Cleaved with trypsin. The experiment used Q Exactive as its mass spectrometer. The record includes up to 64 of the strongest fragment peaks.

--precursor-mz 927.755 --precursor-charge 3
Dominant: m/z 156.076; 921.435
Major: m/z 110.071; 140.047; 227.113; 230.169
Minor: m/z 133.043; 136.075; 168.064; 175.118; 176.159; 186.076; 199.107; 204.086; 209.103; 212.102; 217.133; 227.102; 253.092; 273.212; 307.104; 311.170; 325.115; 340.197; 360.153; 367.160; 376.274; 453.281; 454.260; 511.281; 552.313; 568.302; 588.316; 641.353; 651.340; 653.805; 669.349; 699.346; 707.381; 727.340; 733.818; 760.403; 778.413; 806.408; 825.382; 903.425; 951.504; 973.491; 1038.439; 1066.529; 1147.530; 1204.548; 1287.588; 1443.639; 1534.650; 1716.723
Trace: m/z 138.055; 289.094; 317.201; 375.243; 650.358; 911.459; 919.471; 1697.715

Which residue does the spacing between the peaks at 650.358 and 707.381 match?
The interval measures 57.023 and matches glycine (G), residue mass 57.021.

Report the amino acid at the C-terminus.
It is histidine (H).

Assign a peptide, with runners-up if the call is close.
- (tmt)-SHGGTHDPEGTC(cam)SYPFDGPGGVLAH (very high, 99%)

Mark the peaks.
y1 at 156.08, y2 at 227.11, y3 at 340.20, y7 at 650.36, y8 at 707.38, y11 at 1066.53, b1 at 317.20, b2 at 454.26, b3 at 511.28, b4 at 568.30, b5 at 669.35, b6 at 806.41, b7 at 921.44, b9 at 1147.53, b10 at 1204.55, y2-H2O at 209.10, b5-H2O at 651.34, b7-H2O at 903.43, b11-H2O at 1287.59, b13-H2O at 1534.65, b14-H2O at 1697.72, a5 at 641.35, a6 at 778.41, PE-CO internal at 199.11, GPG internal at 212.10, PE internal at 227.10, HD internal at 253.09, PGGV internal at 311.17, PFD internal at 360.15, imm H at 110.07, imm C(cam) at 133.04, imm Y at 136.08, whole tag at 230.17

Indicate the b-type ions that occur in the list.
b1, b2, b3, b4, b5, b6, b7, b9 and b10.

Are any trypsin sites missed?
None present.